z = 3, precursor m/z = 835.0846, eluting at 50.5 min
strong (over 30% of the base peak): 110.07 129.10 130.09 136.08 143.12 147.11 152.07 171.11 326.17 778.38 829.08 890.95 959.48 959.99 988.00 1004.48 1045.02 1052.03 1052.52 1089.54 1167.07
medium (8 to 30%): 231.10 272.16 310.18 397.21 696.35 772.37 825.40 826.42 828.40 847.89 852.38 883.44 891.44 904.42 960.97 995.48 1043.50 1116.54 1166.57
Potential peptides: unknown
Observed mass: 2502.232 Da

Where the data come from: Species listed for the study: Homo sapiens and Mus musculus. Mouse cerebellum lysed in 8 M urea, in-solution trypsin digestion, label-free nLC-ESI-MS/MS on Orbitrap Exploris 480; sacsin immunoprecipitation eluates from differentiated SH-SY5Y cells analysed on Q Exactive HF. Experimental condition: strain: C57BL/6; material: cerebellum; genotype: Sacs knockout; extract: whole tissue lysate (8 M urea); method: Orbitrap Exploris 480. Proteins were proteolysed with trypsin. The fragments were produced by HCD.